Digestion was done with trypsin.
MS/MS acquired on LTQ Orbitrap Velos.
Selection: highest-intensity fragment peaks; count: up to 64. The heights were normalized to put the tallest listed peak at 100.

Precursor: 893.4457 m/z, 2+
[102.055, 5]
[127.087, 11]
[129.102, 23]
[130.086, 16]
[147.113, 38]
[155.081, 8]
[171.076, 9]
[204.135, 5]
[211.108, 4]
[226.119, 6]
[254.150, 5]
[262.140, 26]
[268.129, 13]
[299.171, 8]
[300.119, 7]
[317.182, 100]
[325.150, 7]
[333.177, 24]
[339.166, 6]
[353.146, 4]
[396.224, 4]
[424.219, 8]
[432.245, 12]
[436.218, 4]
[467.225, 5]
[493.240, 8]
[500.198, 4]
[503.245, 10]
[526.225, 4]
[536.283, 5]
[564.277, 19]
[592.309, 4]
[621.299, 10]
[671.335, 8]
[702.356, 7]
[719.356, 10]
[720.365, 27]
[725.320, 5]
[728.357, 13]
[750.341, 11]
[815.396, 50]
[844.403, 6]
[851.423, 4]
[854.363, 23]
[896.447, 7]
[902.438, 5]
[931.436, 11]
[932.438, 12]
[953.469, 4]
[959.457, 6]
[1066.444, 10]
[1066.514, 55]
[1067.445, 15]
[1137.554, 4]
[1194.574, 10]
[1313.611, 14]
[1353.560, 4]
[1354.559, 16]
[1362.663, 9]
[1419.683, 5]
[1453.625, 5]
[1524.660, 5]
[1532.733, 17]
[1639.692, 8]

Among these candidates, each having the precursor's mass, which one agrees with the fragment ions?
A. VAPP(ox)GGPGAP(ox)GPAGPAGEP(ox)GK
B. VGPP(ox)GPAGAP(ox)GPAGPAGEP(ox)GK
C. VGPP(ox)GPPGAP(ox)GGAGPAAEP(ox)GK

VGPP(ox)GPAGAP(ox)GPAGPAGEP(ox)GK, labeled B. A count of matched b and y ions gives 13 for A, 19 for B and 9 for C.

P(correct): 90%
Peak annotations:
102.06 immonium E
127.09 internal GP-CO
129.10 a2
130.09 y1-NH3
147.11 y1
155.08 internal GP
171.08 internal P(ox)G
204.14 y2
211.11 internal PP(ox)
226.12 internal GPA
254.15 b3
268.13 internal GPP(ox)
299.17 y3-H2O
300.12 internal GEP(ox)
317.18 y3
325.15 internal GPP(ox)G
339.17 internal P(ox)GPA
396.22 a5
424.22 b5
436.22 internal PP(ox)GPA
467.23 internal P(ox)GPAGA
493.24 internal PP(ox)GPAG
503.25 y5
592.31 b7
671.34 y7
702.36 b9-H2O
720.37 b9
728.36 y8
815.40 y19^2
896.45 y10
953.47 y11
1066.51 y12
1137.55 y13
1194.57 y14
1362.66 y16
1419.68 y17
1532.73 y18